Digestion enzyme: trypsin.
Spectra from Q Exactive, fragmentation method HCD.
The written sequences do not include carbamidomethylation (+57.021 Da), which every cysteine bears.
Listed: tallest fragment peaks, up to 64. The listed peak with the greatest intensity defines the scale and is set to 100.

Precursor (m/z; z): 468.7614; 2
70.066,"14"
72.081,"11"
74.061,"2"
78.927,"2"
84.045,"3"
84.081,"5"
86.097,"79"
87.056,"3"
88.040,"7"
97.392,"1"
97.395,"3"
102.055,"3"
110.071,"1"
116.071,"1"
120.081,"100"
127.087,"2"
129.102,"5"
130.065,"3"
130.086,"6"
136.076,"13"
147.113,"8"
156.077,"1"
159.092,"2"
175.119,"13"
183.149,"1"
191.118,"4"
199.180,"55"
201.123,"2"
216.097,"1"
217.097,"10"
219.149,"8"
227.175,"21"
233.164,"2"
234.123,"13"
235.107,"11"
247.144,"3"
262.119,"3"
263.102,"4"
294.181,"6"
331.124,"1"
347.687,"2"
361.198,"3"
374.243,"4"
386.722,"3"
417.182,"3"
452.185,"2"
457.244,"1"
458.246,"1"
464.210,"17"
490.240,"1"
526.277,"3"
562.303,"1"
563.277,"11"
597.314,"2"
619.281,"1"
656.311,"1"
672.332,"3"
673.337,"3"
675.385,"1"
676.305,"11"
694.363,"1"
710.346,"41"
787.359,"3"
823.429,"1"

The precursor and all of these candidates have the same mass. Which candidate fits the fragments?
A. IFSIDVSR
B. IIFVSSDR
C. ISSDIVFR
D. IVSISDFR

B, that is, IIFVSSDR. Ion types: b and y; matched: 2 for A, 7 for B, 3 for C and 2 for D.

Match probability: 95%
Interpreted peaks:
175.12: y1
464.21: y4
563.28: y5
710.35: y6
823.43: y7
227.18: b2
374.24: b3
199.18: a2
219.15: internal FV-CO
247.14: internal FV
72.08: immonium V
86.10: immonium L/I
88.04: immonium D
120.08: immonium F